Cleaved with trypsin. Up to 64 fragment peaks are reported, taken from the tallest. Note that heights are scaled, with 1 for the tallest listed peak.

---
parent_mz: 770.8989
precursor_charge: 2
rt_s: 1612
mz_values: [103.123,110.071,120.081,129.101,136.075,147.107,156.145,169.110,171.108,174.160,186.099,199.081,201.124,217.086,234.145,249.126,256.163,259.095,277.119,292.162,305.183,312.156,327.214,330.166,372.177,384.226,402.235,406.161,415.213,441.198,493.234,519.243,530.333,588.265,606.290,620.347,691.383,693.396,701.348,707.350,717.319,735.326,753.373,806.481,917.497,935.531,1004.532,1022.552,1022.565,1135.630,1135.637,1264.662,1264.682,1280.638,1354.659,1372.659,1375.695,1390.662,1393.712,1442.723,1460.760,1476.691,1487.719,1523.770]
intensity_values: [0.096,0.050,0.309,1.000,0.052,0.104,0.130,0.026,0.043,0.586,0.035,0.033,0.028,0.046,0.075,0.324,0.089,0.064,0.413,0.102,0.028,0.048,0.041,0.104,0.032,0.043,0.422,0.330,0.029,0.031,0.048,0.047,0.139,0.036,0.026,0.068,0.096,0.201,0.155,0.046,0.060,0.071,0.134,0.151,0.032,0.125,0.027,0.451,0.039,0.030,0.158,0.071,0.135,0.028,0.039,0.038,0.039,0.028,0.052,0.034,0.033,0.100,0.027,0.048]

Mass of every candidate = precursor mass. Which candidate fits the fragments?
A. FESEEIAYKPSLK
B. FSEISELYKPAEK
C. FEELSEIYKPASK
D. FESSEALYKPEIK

Candidate C: FEELSEIYKPASK. Tally of matched b and y ions: 5 for A, 1 for B, 15 for C and 3 for D.

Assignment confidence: 0.99
Labelled peaks:
m/z 129.101: y1-H2O
m/z 1022.552: y9
m/z 402.235: y4
m/z 277.119: b2
m/z 406.161: b3
m/z 249.126: a2
m/z 120.081: immonium F
m/z 693.396: y6
m/z 1135.637: y10
m/z 806.481: y7
m/z 530.333: y5
m/z 1264.682: y11
m/z 935.531: y8
m/z 330.166: int ELS
m/z 234.145: y2
m/z 735.326: b6
m/z 259.095: int EE
m/z 717.319: b6-H2O
m/z 136.075: immonium Y
m/z 1393.712: y12
m/z 312.156: int ELS-H2O
m/z 493.234: int SEIY
m/z 519.243: b4
m/z 384.226: y4-H2O
m/z 1375.695: y12-H2O
m/z 588.265: b5-H2O
m/z 372.177: int EEL
m/z 201.124: int LS
m/z 305.183: y3
m/z 1004.532: y9-H2O